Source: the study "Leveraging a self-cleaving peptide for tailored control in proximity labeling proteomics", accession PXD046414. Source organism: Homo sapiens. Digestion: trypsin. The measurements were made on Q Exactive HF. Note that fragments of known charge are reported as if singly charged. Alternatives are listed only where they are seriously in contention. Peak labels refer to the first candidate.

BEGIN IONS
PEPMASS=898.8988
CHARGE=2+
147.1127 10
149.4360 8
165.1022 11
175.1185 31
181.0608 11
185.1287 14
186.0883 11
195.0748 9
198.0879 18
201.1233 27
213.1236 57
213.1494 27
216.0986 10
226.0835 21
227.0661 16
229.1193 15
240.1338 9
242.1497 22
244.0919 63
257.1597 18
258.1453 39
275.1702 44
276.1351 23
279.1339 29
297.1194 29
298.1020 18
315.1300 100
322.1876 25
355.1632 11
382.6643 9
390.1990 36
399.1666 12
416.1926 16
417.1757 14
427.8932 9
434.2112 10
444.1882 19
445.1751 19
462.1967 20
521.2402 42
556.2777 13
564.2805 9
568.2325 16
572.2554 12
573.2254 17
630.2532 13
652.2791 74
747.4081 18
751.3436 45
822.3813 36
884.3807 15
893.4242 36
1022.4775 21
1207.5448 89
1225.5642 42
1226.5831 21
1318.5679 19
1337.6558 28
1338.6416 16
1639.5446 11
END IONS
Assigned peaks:
  147.1127 y1
  186.0883 internal QG
  216.0986 a2
  226.0835 b2-H2O
  227.0661 b2-NH3
  242.1497 internal AAV
  244.0919 b2
  257.1597 y2-H2O
  258.1453 y2-NH3
  275.1702 y2
  276.1351 internal FQ
  297.1194 b3-H2O
  298.1020 b3-NH3
  315.1300 b3
  390.1990 y3
  444.1882 b4-H2O
  445.1751 b4-NH3
  462.1967 b4
  521.2402 y4
  572.2554 b5-H2O
  573.2254 b5-NH3
  630.2532 b6-NH3
  652.2791 y5
  751.3436 y6
  822.3813 y7
  893.4242 y8
  1022.4775 y9
  1207.5448 y11
  1318.5679 y12-NH3
Suggested sequence: QDAFQGQEAAVMMDQK 99%
Formula: C74H117N21O27S2
Mass error: -2.2 ppm
Matched intensity: 62%
Bond coverage: 13 of 15
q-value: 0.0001
Source protein: Nuclear receptor coactivator 3 (NCOA3, Q9Y6Q9)
Location: 1092-1107
Neutral mass: 1795.783 Da
Order not fixed by the main ion series: Q1-D2, G6-Q7